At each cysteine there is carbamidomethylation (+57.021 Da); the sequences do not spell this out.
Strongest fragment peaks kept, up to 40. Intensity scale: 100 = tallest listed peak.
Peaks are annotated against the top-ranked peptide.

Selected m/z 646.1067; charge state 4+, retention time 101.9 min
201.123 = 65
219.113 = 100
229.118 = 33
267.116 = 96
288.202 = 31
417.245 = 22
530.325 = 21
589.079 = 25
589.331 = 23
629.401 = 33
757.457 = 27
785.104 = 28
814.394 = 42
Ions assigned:
288.202  y_2 +LR
417.245  y_3 +E
530.325  y_4 +I
629.401  y_5 +V
757.457  y_6 +Q
785.104  y_20+++
589.079  y_20++++
229.118  b_2 +ID
201.123  a_2
589.331  y_20++++ isotope
Assignment: IDPNKHLEHVVEKDGIQVIELR
Confidence: 90%
Calculated monoisotopic mass: 2580.4024 Da
Precursor mass error: -1.8 ppm
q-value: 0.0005
Protein: Fatty acid synthase (fasn-1, P91871)
Position in protein: 1104-1125
Measured neutral mass: 2580.398 Da
Order not shown by the fragments: I1-D2, P3-I16, L21-R22

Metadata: This sample is of Caenorhabditis elegans origin. Recorded for this sample: material: whole animals, neuronal proteins labelled by TurboID; genotype: pan-neuronal pkc-1(A160E) gain of function; pan-neuronal TurboID; time: young adult; extract: streptavidin-enriched proteins, total peptides. Proteolysis was carried out with trypsin. The peptide ions were fragmented by HCD; the mass spectrometer was Q Exactive HF.